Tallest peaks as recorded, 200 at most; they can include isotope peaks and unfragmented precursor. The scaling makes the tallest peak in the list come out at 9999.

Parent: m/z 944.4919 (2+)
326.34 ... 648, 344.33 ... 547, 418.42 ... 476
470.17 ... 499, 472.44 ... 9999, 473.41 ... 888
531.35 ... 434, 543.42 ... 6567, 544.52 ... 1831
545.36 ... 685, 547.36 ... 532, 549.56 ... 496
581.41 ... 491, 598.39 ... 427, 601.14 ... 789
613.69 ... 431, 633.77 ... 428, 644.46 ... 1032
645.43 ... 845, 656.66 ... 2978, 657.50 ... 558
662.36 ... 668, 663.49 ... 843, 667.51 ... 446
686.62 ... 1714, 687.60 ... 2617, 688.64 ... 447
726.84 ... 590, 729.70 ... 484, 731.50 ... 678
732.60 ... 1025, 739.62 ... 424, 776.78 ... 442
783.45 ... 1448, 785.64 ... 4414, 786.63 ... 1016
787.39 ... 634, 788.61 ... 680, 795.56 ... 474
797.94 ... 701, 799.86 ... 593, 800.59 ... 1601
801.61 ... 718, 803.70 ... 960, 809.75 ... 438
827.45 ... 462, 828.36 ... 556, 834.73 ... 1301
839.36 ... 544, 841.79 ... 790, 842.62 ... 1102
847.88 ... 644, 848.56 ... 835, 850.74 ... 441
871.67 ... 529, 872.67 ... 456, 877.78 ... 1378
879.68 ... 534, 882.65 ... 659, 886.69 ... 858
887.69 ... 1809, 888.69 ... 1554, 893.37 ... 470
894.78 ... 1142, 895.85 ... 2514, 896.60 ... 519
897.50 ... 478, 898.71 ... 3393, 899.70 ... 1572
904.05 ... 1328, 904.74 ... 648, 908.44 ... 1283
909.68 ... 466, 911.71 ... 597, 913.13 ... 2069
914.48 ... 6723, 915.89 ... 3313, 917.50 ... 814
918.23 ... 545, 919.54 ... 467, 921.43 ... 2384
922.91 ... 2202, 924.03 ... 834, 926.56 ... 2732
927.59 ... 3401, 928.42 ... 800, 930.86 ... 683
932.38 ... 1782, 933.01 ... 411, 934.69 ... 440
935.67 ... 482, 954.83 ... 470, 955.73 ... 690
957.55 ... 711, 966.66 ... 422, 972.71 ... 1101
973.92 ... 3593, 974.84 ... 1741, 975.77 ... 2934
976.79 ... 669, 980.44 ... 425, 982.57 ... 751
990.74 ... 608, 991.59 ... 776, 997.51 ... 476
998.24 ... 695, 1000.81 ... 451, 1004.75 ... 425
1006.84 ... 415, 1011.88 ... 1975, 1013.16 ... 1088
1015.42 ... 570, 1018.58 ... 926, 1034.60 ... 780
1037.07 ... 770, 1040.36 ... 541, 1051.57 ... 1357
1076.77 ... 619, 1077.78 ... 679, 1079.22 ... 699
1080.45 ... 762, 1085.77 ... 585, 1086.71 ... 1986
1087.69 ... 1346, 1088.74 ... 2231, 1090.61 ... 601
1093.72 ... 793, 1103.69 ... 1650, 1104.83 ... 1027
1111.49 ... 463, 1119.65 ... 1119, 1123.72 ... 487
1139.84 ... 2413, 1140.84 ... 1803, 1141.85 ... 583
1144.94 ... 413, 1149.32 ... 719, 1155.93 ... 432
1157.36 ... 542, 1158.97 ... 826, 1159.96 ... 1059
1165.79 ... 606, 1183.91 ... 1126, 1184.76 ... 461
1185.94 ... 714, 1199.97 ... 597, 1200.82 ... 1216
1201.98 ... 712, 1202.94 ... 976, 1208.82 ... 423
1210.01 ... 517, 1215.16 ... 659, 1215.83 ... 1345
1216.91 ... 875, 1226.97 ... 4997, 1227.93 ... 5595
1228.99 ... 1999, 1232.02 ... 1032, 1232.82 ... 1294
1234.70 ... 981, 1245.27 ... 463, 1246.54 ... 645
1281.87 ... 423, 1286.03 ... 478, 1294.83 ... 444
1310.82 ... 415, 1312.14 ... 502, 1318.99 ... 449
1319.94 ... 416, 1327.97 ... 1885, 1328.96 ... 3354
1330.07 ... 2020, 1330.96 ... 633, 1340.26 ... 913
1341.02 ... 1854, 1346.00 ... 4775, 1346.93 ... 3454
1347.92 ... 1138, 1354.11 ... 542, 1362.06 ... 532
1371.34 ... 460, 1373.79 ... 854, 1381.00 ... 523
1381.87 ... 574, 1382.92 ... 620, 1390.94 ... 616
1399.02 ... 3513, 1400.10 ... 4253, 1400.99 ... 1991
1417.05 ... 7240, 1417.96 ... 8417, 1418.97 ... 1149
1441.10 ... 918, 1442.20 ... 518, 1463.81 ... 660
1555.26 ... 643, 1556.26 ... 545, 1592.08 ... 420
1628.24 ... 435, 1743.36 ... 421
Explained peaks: 472.44 is y4+, 543.42 is y5+ +A, 656.66 is y6+ +L, 785.64 is y7+ +E, 898.71 is y8+ +L, 1011.88 is y9+ +L, 1139.84 is y10+ +Q, 1226.97 is y11+ +S, 1441.10 is y13+ +TL, 842.62 is y15++ +EN, 662.36 is b6+, 990.74 is b9+ +SQL, 1103.69 is b10+ +L, 1232.82 is b11+ +E, 1346.00 is b12+ +L, 1417.05 is b13+ +A, 1208.82 is y11-H2O+, 531.35 is b5-H2O+, 644.46 is b6-H2O+, 731.50 is b7-H2O+, 732.60 is b7-NH3+, 972.71 is b9-H2O+, 1085.77 is b10-H2O+, 1086.71 is b10-NH3+, 1215.83 is b11-NH3+, 1327.97 is b12-H2O+, 1399.02 is b13-H2O+, 473.41 is y4+ isotope, 544.52 is y5+ isotope, 657.50 is y6+ isotope, 786.63 is y7+ isotope, 899.70 is y8+ isotope, 1087.69 is b10-NH3+ isotope, 1104.83 is b10+ isotope, 1140.84 is y10+ isotope, 1216.91 is b11-NH3+ isotope, 1346.93 is b12+ isotope, 1442.20 is y13+ isotope
Peptide: GM[Oxidation]ENTLSQLLELAPLDK
Certainty: secure, 99%
Other contenders: none in contention
Calculated monoisotopic mass: 1886.9659 Da; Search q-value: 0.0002; Measured neutral mass: 1886.969 Da; Residues whose order the peaks leave open: G1-M2, E3-N4, T5-L6, P14-K17

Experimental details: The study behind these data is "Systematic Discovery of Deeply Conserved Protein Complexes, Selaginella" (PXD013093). The sample material stems from Selaginella moellendorffii. Sample details: run type: fraction series; material: green tissue; extract: native protein extract, size exclusion chromatography; fraction: SEC fraction 03. Digested with trypsin. Spectra from Orbitrap Fusion Lumos. Low-resolution MS/MS; allow 0.5 m/z on fragment masses.